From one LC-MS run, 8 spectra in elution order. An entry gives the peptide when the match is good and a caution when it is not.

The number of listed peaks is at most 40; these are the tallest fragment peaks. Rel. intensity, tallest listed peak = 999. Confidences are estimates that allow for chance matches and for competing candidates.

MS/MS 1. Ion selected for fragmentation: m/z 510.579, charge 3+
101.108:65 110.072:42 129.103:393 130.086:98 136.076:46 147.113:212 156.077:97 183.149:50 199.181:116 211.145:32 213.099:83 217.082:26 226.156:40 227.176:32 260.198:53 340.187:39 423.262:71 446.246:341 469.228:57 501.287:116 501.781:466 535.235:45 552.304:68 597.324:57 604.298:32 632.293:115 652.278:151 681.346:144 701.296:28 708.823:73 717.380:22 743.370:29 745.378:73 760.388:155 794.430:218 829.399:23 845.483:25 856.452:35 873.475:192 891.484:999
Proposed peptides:
* ILSEEEKDEMIGH | 90%
PTMs: none; Elemental formula: C64H104N16O25S; Bonds covered: 5 of 12; Observed mass: 1528.715 Da; Order not fixed by the main ion series: S3-K7, D8-I11
Peak labels: 156.077 (y1), 213.099 (y2), 701.296 (y6), 652.278 (y11++), 708.823 (y12++), 227.176 (b2), 535.235 (y9-H2O++), 199.181 (a2), 101.108 (K immonium), 110.072 (H immonium)
Looks chimeric with: KPIEEYLK (2+), giving 147.113 (y1), 226.156 (b2), 260.198 (y2), 423.262 (y3), 552.304 (y4), 597.324 (b5), 681.346 (y5), 760.388 (b6), 794.430 (y6), 873.475 (b7), 891.484 (y7)

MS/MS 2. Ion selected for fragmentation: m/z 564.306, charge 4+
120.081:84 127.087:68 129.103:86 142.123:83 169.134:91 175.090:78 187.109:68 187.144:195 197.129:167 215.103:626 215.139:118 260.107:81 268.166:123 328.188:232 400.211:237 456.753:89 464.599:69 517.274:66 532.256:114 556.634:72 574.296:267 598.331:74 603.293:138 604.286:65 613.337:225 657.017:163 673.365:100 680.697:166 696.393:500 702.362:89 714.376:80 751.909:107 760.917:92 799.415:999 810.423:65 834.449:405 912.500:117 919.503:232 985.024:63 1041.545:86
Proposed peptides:
* LTAMGIFEPVKKEHVGPASSR | 99%
PTMs: none; Elemental formula: C100H164N28O29S; Bonds covered: 12 of 20; Observed mass: 2253.195 Da; Order not fixed by the main ion series: G5-I6, P9-V10, K11-E13, P17-R21
Peak labels: 517.274 (y5), 574.296 (y6), 673.365 (y7), 810.423 (y8), 598.331 (y11++), 696.393 (y13++), 464.599 (y13+++), 760.917 (y14++), 834.449 (y15++), 556.634 (y15+++), 919.503 (y17++), 613.337 (y17+++), 985.024 (y18++), 657.017 (y18+++), 680.697 (y19+++), 714.376 (y20+++), 215.139 (b2), 751.909 (y14-H2O++), 197.129 (b2-H2O), 268.166 (b3-H2O), 1041.545 (b10-H2O), 187.144 (a2), 260.107 (int. AMG), 120.081 (F immonium)

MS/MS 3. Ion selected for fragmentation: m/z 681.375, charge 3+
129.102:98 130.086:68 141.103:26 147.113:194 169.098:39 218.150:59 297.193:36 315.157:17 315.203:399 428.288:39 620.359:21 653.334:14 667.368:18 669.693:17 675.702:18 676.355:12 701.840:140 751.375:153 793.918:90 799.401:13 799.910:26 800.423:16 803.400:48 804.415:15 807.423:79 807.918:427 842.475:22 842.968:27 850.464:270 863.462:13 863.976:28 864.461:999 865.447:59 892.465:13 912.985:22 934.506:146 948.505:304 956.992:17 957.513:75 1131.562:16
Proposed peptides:
* GALREFEAAGERDVILPAK | 99%
PTMs: none; Elemental formula: C90H148N26O28; Bonds covered: 7 of 18; Observed mass: 2041.103 Da; Order not fixed by the main ion series: G1-E7, A8-D13
Peak labels: 147.113 (y1), 218.150 (y2), 315.203 (y3), 428.288 (y4), 620.359 (y12++), 803.400 (b7), 701.840 (b13++), 751.375 (b14++), 807.918 (b15++), 864.461 (b16++), 912.985 (b17++), 948.505 (b18++), 129.102 (y1-H2O), 130.086 (y1-NH3), 297.193 (y3-H2O), 892.465 (y16-NH3++), 799.401 (b15-NH3++), 675.702 (precursor-NH3+++), 141.103 (int. PA-CO), 169.098 (int. PA)

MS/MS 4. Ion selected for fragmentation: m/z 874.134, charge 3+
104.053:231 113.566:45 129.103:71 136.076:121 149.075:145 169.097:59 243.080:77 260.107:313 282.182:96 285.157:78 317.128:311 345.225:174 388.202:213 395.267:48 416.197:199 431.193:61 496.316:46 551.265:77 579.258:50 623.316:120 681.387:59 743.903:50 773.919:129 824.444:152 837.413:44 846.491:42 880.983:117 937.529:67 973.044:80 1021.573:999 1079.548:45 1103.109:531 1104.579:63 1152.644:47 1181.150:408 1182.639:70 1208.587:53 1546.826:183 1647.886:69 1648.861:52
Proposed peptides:
* MQGVYPAIITPLKENKVDYDGLR | 99%
PTMs: none; Elemental formula: C118H190N30O35S; Bonds covered: 14 of 22; Observed mass: 2619.380 Da; Order not fixed by the main ion series: M1-Q2, P11-K13, N15-K16, V17-D18, Y19-D20, G21-R23
Peak labels: 345.225 (y3), 623.316 (y5), 837.413 (y7), 1079.548 (y9), 1208.587 (y10), 1546.826 (y13), 773.919 (y13++), 1647.886 (y14), 824.444 (y14++), 880.983 (y15++), 937.529 (y16++), 973.044 (y17++), 1021.573 (y18++), 1103.109 (y19++), 1152.644 (y20++), 1181.150 (y21++), 260.107 (b2), 317.128 (b3), 416.197 (b4), 579.258 (b5), 243.080 (b2-NH3), 388.202 (a4), 551.265 (a5), 169.097 (int. PA), 282.182 (int. PAI), 285.157 (int. QGV), 395.267 (int. PAII), 496.316 (int. PAIIT), 104.053 (M immonium), 136.076 (Y immonium)

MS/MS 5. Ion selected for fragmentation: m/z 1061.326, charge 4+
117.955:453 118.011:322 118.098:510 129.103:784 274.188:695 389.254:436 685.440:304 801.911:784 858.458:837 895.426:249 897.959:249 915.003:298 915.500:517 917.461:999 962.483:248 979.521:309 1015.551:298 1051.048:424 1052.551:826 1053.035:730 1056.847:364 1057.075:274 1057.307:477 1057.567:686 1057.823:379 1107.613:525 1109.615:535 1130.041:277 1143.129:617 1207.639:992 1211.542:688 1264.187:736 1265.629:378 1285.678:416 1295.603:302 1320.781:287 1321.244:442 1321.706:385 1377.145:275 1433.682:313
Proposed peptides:
* KLFPAKPVEYDANELLEALDLNKETLNKKPTELSGGEK | 60%
Observed mass: 4241.275 Da
Peak labels: 917.461 (y9), 1051.048 (y19++), 1107.613 (y20++), 1143.129 (y21++), 1207.639 (y22++), 1264.187 (y23++), 389.254 (b3), 685.440 (b6), 801.911 (b14++), 858.458 (b15++), 915.003 (b16++), 979.521 (b17++), 129.103 (y1-H2O), 1057.075 (precursor-NH3++++), 915.500 (b16++ M+1)

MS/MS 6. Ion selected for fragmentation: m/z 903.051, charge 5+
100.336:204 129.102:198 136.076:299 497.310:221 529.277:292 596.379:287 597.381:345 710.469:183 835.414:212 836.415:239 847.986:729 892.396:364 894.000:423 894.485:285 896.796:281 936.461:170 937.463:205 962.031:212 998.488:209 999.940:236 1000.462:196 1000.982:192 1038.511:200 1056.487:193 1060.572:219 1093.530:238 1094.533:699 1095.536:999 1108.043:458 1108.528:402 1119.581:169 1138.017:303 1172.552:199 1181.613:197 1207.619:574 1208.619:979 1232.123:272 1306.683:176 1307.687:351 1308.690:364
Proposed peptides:
* FGVRDAVAQAKPVLLEPMQSVYINTPQDYM(ox)GDGMKEINNR | 35%
* FGVRDAVAQAKPVLLEPMQSVYINTPQDYMGDGM(ox)KEINNR | 20%
These differ only in where the modification sits.
Observed mass: 4510.219 Da
Peak labels under the best match: 892.396 (y15++), 999.940 (y17++), 1056.487 (y18++), 1138.017 (y19++), 847.986 (b16++), 962.031 (b18++), 1060.572 (b20-H2O++), 136.076 (Y immonium)
Looks chimeric with: LGVNLVIGTTGFTPEQR (2+), giving 497.310 (b5), 529.277 (y4), 596.379 (b6), 1093.530 (y10)

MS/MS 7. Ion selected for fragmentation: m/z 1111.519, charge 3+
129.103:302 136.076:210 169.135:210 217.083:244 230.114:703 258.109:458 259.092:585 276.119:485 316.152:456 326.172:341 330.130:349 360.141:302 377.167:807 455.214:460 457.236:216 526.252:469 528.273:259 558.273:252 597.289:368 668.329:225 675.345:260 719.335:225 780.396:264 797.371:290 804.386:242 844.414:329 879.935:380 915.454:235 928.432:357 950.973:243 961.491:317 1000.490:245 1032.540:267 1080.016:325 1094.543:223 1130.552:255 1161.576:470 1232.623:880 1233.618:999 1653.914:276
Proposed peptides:
* SEVIEFGKAAEAPVEEAAAEEVVEEAAAETQE | 90%
PTMs: none; Elemental formula: C142H222N34O58; Bonds covered: 10 of 31; Observed mass: 3331.535 Da; Order not fixed by the main ion series: S1-E2, I4-E5, F6-A9, P13-E25, A26-E29, Q31-E32
Peak labels: 276.119 (y2), 377.167 (y3), 719.335 (y7), 217.083 (b2), 316.152 (b3), 558.273 (b5), 961.491 (b9), 1032.540 (b10), 1161.576 (b11), 1232.623 (b12), 258.109 (y2-H2O), 259.092 (y2-NH3), 360.141 (y3-NH3), 326.172 (int. PVE), 330.130 (int. EEA), 455.214 (int. PVEE), 526.252 (int. PVEEA), 597.289 (int. PVEEAA), 1233.618 (b12 M+1)

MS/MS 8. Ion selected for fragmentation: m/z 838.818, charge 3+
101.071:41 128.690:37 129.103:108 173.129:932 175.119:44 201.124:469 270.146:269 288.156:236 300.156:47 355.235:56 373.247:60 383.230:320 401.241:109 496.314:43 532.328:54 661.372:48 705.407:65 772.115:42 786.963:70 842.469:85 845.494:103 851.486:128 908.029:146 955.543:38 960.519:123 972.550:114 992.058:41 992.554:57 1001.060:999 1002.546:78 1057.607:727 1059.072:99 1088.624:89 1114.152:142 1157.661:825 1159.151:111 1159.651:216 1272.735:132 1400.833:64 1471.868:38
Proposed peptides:
* TVSIIGEIETAKIAKDAIEMLLR | 99%
PTMs: none; Elemental formula: C111H196N28O35S; Bonds covered: 18 of 22; Observed mass: 2513.432 Da; Order not fixed by the main ion series: T1-V2, A17-I18, M20-L22
Peak labels: 175.119 (y1), 532.328 (y4), 661.372 (y5), 845.494 (y7), 960.519 (y8), 1088.624 (y9), 1159.651 (y10), 1272.735 (y11), 1400.833 (y12), 1471.868 (y13), 786.963 (y14++), 851.486 (y15++), 908.029 (y16++), 972.550 (y17++), 1001.060 (y18++), 1057.607 (y19++), 1114.152 (y20++), 1157.661 (y21++), 772.115 (y21+++), 201.124 (b2), 288.156 (b3), 401.241 (b4), 992.058 (b19++), 992.554 (y18-NH3++), 270.146 (b3-H2O), 383.230 (b4-H2O), 496.314 (b5-H2O), 705.407 (b14-NH3++), 173.129 (a2), 373.247 (a4), 300.156 (int. IGE)

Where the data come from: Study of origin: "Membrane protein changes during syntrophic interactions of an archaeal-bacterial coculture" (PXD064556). Species listed for the study: Nitratidesulfovibrio vulgaris str. Hildenborough and Methanococcus maripaludis S2. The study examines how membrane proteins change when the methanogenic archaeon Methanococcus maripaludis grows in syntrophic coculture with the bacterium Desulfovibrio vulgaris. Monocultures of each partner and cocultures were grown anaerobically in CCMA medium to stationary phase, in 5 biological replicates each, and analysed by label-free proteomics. Experimental condition: treatment: monoculture; material: whole cells; medium: CCMA medium, anaerobic, 37 °C; time: stationary phase. Protease: trypsin. Spectra were recorded on Orbitrap Exploris 480 using HCD fragmentation.